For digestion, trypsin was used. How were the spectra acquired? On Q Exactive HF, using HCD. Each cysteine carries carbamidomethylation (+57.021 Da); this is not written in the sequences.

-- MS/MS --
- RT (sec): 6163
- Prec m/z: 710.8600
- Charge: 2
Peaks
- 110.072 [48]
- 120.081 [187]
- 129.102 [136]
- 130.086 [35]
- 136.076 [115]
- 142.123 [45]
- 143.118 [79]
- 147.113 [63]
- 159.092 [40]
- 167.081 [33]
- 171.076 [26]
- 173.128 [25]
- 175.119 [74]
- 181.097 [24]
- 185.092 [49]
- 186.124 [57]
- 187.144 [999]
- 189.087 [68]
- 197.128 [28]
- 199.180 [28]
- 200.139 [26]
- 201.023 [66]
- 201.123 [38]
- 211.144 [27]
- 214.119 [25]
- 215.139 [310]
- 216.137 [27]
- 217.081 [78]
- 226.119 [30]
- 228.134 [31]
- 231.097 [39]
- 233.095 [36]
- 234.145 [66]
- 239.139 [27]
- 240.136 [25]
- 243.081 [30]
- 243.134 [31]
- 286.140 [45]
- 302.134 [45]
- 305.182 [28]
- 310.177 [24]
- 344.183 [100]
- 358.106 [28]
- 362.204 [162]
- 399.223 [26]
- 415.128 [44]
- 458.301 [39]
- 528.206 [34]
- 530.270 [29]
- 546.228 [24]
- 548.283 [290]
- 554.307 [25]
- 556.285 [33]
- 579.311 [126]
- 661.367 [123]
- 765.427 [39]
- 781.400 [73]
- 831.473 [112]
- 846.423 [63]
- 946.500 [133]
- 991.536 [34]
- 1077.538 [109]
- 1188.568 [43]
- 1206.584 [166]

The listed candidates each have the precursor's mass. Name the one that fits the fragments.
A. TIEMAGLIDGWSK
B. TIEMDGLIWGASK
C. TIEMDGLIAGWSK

It's B: TIEMDGLIWGASK. Matched b and y ions per candidate: 7 for A, 12 for B and 10 for C.

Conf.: 0.99
Annotated peaks: [(187.14, "a2"), (215.14, "b2"), (548.28, "y5"), (1206.58, "y11"), (362.20, "y4"), (129.10, "y1-H2O"), (946.50, "y9"), (661.37, "y6"), (831.47, "y8"), (1077.54, "y10"), (344.18, "b3"), (234.15, "y2"), (147.11, "y1"), (286.14, "internal DGL"), (1188.57, "y11-H2O"), (159.09, "imm. W"), (130.09, "y1-NH3"), (243.13, "internal IE"), (530.27, "y5-H2O"), (197.13, "b2-H2O"), (305.18, "y3"), (216.14, "y2-H2O"), (399.22, "internal DGLI")]